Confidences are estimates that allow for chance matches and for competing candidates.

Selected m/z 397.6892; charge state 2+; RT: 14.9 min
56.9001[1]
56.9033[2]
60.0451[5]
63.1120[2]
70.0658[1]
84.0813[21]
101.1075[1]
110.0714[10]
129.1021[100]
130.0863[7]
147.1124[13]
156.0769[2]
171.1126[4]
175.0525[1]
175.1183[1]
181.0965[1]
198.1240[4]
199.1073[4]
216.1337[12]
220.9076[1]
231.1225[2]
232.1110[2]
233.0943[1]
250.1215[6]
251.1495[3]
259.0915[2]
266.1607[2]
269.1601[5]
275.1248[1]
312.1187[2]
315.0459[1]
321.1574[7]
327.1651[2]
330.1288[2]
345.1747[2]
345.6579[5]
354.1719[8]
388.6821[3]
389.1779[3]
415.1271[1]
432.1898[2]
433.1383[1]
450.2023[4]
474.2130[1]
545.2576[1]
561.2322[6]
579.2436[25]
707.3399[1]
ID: SKEEACK [0.99]
PTMs: none | Molecular formula: C31H55N9O13S | Monoisotopic mass: 793.3640 Da | Explained intensity: 86% | Cleavages seen: 6 of 6 | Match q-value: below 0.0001 | Protein: Trifunctional purine biosynthetic protein adenosine-3 (GART, P22102) | Location: 163-169
Peak identities: 60.0451 a1, 84.0813 K-NH3 immonium, 101.1075 K immonium, 129.1021 y1-H2O, 130.0863 y1-NH3, 147.1124 y1, 175.0525 int AC, 198.1240 b2-H2O, 199.1073 b2-NH3, 216.1337 b2, 232.1110 y2-H2O, 233.0943 y2-NH3, 250.1215 y2, 259.0915 int EE, 312.1187 int EEA-H2O, 321.1574 y3, 327.1651 b3-H2O, 330.1288 int EEA, 345.1747 b3, 345.6579 y6-NH3(2+), 354.1719 y6(2+), 388.6821 parent-H2O(2+), 389.1779 parent-NH3(2+), 432.1898 y4-H2O, 433.1383 int EEAC, 450.2023 y4, 474.2130 b4, 545.2576 b5, 561.2322 y5-H2O, 579.2436 y5, 707.3399 y6

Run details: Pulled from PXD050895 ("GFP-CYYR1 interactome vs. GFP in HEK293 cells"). The origin of the sample is Homo sapiens. Recorded for this sample: strain: HEK293; material: cell lysate; extract: GFP-Trap affinity pull-down. Protease used: trypsin. Tandem mass spectra were obtained on Q Exactive HF-X by means of HCD fragmentation.